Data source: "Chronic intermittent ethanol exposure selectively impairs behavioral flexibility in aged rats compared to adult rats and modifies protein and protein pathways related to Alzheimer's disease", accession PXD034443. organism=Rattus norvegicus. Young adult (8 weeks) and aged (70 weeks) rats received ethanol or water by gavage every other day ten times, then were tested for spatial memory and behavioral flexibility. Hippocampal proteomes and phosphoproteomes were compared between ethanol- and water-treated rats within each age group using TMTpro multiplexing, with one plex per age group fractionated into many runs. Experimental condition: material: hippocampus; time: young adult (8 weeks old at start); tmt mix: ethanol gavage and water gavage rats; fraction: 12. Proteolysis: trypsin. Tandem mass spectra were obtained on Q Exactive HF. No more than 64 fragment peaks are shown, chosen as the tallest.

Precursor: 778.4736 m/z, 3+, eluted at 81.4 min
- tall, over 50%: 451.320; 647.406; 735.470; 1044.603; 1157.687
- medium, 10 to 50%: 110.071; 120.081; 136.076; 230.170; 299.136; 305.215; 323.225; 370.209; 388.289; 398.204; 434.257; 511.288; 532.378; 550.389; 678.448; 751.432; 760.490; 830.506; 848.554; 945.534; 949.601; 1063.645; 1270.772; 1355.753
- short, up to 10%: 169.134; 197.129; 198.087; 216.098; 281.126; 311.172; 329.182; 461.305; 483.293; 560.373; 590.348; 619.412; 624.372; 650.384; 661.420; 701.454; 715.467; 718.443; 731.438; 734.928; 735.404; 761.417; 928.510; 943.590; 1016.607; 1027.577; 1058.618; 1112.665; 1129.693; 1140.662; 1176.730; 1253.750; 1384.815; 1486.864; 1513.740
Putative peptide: DVK[TMTpro]PSNVLINTLGQVK[TMTpro]
Chance of being right: 99%
Elemental formula: C92[13C]14H183N23[15N]4O30; Calculated monoisotopic mass: 2332.3975 Da; Precursor mass error: +0.6 ppm; Bonds covered: 11 of 15; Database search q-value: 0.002; From protein: mitogen-activated protein kinase kinase (Map2k6, A0ABK0M3C5); Species: Rattus norvegicus; Measured neutral mass: 2332.399 Da
Matched peaks:
- internal NT-H2O, 198.09
- internal NT, 216.10
- internal PSN-H2O, 281.13
- internal PSN, 299.14
- whole tag, 305.22
- internal INT-H2O, 311.17
- internal INT, 329.18
- internal PSNV, 398.20
- y1, 451.32
- internal PSNVL, 511.29
- y2-H2O, 532.38
- y2, 550.39
- a3, 619.41
- internal PSNVLI, 624.37
- b3, 647.41
- y3-NH3, 661.42
- y3, 678.45
- y4-NH3, 718.44
- internal K[TMTpro]PSN, 731.44
- b11-NH3(2+), 734.93
- y4, 735.47
- y5, 848.55
- b6-NH3, 928.51
- b6, 945.53
- y6, 949.60
- a7, 1016.61
- b7-NH3, 1027.58
- b7, 1044.60
- y7, 1063.65
- a8, 1129.69
- b8-NH3, 1140.66
- b8, 1157.69
- y8, 1176.73
- b9-NH3, 1253.75
- b9, 1270.77
- b10, 1384.82